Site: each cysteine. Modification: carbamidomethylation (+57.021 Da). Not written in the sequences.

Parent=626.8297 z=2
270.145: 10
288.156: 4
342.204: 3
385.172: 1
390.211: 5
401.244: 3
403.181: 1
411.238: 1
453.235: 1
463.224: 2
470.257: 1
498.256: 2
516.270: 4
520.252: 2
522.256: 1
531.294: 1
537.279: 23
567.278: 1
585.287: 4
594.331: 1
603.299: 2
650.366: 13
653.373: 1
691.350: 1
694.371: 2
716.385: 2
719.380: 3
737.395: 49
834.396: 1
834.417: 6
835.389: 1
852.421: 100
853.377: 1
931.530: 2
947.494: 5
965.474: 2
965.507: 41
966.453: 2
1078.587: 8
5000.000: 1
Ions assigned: 390.211 y3 +NTR, 537.279 y4 +F, 650.366 y5 +L, 737.395 y6 +S, 852.421 y7 +D, 965.507 y8 +L, 1078.587 y9 +L, 288.156 b3 +SSL, 401.244 b4 +L, 516.270 b5 +D, 603.299 b6 +S, 716.385 b7 +L, 520.252 y4-17, 719.380 y6-18, 834.417 y7-18, 835.389 y7-17, 947.494 y8-18, 270.145 b3-18, 498.256 b5-18, 585.287 b6-18, 342.204 int LLD, 463.224 int DSLF
Top hit: SSLLDSLFNTR
Est. probability: 99%
Modifications: none
Formula: C54H89N15O19
Calculated mass: 1251.6459 Da
Precursor mass error: -0.9 ppm
Share of listed intensity explained: 92%
Backbone bonds with an ion: 7 of 10
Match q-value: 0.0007
Stretches of unproven order: N9-R11

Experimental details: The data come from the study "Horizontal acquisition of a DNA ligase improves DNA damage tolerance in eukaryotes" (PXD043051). Organism: Adineta vaga. Sample details: material: whole animal soluble protein extract. Enzyme used for proteolysis: trypsin. Spectrometer: timsTOF Pro.